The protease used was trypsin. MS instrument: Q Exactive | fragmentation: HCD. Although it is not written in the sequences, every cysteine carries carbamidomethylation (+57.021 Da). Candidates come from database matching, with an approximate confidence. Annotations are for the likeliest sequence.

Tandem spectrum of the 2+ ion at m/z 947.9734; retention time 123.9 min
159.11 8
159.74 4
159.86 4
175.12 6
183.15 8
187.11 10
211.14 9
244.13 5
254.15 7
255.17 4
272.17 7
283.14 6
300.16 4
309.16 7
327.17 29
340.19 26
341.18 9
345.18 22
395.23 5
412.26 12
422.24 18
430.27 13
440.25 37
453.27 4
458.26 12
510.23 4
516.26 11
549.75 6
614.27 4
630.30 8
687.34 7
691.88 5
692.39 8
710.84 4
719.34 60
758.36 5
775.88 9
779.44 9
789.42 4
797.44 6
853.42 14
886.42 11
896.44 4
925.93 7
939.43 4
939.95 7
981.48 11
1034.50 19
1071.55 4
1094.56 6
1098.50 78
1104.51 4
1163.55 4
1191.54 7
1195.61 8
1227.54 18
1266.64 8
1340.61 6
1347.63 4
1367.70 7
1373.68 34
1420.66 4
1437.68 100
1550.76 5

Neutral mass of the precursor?
It comes to 1893.932 Da, via (m/z − 1.00728) × 2.

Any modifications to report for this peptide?
Yes, the peptide has oxidation on M15.

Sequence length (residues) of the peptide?
The peptide has 17 residues.

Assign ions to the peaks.
  1437.68 y12+
  1098.50 y9+
  719.34 y12++
  440.25 b5-H2O+
  1373.68 y12-CH4SO+
  327.17 b4-H2O+
  340.19 int PLE
  345.18 b4+
  1034.50 y9-CH4SO+
  1227.54 y10+
  430.27 a5+
  458.26 b5+
  516.26 y4+
  886.42 y7+
  187.11 b2+
  775.88 y13++
  211.14 int LP
  779.44 b8-H2O+
  159.11 a2+
  183.15 int LP-CO
  630.30 y5+
  687.34 y12-CH4SO++
  272.17 y2+
  175.12 y1+
  549.75 y9++
  1340.61 y11+
  797.44 b8+
  244.13 b3+
  758.36 y6+
  1550.76 y13+
  1163.55 y10-CH4SO+
  1420.66 y12-NH3+
  614.27 y10++
  453.27 int LPLE

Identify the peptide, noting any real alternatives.
SVGTLPLEPDQQNPM[+15.9949]PR - very high, 99%

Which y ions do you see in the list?
y1, y2, y4, y5, y6, y7, y9, y10, y11, y12 and y13.

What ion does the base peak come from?
The m/z 1437.68 peak is y12+, meaning the last 12 residues (PLEPDQQNPMPR), charge 1+.